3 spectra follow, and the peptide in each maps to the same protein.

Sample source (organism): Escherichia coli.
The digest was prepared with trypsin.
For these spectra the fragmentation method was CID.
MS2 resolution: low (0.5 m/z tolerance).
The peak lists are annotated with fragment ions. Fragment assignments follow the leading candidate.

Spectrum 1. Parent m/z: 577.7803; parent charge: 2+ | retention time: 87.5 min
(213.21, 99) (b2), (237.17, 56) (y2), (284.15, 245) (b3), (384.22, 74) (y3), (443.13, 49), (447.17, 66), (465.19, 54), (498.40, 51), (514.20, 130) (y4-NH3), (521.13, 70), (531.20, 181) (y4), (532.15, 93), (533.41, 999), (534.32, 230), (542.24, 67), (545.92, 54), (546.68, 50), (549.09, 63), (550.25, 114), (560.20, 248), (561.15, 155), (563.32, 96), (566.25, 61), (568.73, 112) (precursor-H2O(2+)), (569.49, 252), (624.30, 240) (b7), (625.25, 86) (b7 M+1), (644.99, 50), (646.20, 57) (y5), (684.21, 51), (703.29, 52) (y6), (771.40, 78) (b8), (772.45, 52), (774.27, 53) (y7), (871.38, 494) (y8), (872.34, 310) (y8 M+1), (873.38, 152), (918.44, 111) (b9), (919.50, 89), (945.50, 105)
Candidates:
1) LVAPAGDFFM(+15.99)A: 99%

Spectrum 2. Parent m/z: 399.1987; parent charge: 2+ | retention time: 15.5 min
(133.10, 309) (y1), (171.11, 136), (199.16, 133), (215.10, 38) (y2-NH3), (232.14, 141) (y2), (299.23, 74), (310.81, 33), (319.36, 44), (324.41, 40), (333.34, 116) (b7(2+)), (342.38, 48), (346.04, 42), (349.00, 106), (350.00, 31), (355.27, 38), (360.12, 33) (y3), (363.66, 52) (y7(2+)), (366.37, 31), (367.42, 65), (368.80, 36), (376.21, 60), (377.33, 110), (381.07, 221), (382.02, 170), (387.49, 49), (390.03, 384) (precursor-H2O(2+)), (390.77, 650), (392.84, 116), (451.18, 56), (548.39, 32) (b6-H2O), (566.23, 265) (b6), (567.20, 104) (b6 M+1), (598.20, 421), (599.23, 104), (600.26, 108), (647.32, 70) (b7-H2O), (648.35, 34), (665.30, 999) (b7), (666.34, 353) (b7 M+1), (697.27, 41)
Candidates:
1) AGHTAQVN: 99%

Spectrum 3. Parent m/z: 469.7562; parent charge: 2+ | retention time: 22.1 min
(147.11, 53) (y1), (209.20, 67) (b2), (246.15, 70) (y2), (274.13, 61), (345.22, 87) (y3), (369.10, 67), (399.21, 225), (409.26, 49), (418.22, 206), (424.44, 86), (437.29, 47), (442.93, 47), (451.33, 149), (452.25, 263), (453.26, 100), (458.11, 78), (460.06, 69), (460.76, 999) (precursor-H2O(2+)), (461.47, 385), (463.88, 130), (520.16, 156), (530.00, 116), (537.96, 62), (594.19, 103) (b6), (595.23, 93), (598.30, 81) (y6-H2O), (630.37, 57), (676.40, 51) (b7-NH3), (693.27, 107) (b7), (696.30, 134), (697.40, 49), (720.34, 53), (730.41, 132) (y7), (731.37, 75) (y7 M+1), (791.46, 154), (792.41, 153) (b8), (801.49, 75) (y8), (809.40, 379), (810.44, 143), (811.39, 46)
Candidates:
1) HANVGDVVK: 99%

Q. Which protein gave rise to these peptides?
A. Flavohemoprotein (hmp, Q7ABK6).

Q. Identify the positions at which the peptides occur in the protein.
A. HANVGDVVK (236-244), LVAPAGDFFMA (245-255), AGHTAQVN (284-291).

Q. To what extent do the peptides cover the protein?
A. Residues covered: 28; residues in the protein: 396; coverage: 7%.